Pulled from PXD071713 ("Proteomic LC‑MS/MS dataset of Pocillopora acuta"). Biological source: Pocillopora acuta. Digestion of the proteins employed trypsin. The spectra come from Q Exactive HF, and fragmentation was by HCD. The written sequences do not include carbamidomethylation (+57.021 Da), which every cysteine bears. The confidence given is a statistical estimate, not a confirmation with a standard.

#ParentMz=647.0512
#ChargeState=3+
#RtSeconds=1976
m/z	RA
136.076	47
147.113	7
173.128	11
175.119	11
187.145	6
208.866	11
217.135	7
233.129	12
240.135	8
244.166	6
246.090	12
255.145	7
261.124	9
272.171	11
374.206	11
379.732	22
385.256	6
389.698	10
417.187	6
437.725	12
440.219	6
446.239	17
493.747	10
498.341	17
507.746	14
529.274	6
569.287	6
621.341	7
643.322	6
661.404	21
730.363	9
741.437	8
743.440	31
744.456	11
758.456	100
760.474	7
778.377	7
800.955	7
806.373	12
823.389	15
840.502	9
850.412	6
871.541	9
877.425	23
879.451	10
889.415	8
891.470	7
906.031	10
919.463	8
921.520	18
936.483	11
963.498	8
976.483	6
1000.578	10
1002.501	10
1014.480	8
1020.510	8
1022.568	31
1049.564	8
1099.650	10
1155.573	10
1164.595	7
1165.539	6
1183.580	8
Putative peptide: KPLGMTLVVEKGELVVAR
Reliability: fairly confident, 90%
Other possibilities: none found
Molecular formula: C87H155N23O24S | Explained intensity: 14% | Cleavages seen: 8 of 17 | Protein: MAGUK p55 subfamily member 6-like (PMEA_00026945, A0AAU9XPY9) | Residues: 154-171 | Neutral mass: 1938.132 Da
Annotated peaks: 175.119 -> y1 | 743.440 -> y7 | 871.541 -> y8 | 1000.578 -> y9 | 1099.650 -> y10 | 800.955 -> y15^2 | 906.031 -> y17^2 | 741.437 -> b7 | 840.502 -> b8 | 255.145 -> b5-H2O^2
Likely also present: RKEDNYLTYPYLIPR [z=3] - 272.171 -> y2 | 385.256 -> y3 | 498.341 -> y4 | 529.274 -> b4 | 661.404 -> y5 | 758.456 -> y6 | 919.463 -> b7 | 921.520 -> y7 | 1020.510 -> b8 | 1022.568 -> y8 | 1183.580 -> b9